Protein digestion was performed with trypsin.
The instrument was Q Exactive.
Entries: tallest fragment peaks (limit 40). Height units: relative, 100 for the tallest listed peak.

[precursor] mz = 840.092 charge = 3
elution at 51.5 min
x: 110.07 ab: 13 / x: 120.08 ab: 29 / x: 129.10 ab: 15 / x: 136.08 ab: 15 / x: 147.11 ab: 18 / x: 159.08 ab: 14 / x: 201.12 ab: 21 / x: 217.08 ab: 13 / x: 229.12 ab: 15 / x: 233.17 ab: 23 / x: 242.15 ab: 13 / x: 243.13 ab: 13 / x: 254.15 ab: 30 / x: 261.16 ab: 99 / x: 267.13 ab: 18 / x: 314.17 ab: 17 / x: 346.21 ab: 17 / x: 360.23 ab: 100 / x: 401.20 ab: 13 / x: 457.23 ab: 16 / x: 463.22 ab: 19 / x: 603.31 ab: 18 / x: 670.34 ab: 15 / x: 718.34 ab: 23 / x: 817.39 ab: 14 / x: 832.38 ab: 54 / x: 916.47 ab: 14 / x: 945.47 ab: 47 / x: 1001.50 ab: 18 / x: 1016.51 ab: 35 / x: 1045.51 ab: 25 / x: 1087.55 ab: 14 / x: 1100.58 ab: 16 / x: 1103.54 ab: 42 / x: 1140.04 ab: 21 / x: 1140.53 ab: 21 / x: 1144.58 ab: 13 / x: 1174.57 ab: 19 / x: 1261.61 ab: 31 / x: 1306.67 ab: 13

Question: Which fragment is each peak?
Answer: 147.11 -> y1 | 346.21 -> y3 | 603.31 -> y5 | 718.34 -> y6 | 832.38 -> y7 | 945.47 -> y8 | 1016.51 -> y9 | 1103.54 -> y10 | 1174.57 -> y11 | 1261.61 -> y12 | 159.08 -> b2 | 401.20 -> b4 | 817.39 -> b8 | 916.47 -> b9 | 1045.51 -> b10 | 1144.58 -> b11 | 129.10 -> y1-H2O | 201.12 -> y2-NH3 | 254.15 -> b3-H2O | 670.34 -> b7-H2O | 217.08 -> int ES | 229.12 -> int VE | 243.13 -> int LE

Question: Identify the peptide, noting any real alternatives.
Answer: ASLESTVEVEVLSASALNDEQQAK, secure

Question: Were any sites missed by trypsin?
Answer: Missed sites: 0.